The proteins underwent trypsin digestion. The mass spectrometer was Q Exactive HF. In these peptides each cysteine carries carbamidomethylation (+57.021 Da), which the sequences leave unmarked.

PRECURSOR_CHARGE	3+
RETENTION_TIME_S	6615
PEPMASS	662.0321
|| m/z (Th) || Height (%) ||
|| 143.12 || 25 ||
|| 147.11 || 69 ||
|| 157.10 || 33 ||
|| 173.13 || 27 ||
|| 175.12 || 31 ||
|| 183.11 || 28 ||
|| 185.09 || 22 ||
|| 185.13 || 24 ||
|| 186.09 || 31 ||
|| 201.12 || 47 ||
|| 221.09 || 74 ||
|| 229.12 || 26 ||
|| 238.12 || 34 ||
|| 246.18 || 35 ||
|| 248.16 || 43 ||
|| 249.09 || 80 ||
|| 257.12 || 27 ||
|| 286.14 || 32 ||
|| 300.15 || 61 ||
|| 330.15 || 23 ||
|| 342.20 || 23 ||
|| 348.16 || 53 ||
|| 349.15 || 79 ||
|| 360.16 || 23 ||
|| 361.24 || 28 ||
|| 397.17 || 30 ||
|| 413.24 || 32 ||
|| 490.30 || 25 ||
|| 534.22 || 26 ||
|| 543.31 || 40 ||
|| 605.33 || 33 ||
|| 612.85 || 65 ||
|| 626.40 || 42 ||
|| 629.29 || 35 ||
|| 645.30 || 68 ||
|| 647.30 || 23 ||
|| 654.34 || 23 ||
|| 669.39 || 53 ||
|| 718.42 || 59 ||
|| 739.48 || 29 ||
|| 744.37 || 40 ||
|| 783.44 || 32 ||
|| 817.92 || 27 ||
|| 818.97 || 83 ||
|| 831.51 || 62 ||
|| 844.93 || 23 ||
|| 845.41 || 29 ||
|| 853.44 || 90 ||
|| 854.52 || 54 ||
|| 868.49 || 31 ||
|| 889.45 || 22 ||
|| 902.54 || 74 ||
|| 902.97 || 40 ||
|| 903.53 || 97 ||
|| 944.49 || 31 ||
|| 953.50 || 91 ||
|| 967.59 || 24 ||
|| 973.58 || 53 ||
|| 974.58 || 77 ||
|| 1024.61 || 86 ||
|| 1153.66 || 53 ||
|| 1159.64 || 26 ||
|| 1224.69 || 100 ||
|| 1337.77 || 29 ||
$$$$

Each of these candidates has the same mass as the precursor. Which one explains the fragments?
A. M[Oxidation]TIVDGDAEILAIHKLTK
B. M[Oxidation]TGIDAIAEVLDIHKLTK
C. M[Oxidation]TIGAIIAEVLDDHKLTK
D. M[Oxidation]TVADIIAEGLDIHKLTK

D

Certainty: 99%
Fragment ions:
y1	147.11
y2	248.16
y3	361.24
y5	626.40
y6	739.48
y7	854.52
y8	967.59
y9	1024.61
y10	1153.66
y11	1224.69
y11(2+)	612.85
y12	1337.77
y12(2+)	669.39
y14(2+)	783.44
y15(2+)	818.97
y16(2+)	868.49
b2	249.09
b3	348.16
b5	534.22
b6	647.30
b2-CH4SO	185.09
b3-H2O	330.15
b6-H2O	629.29
a2	221.09
TV-CO internal	173.13
TV-H2O internal	183.11
IA internal	185.13
TV internal	201.12
DI internal	229.12
VAD internal	286.14
ADI internal	300.15
DII internal	342.20
ADII internal	413.24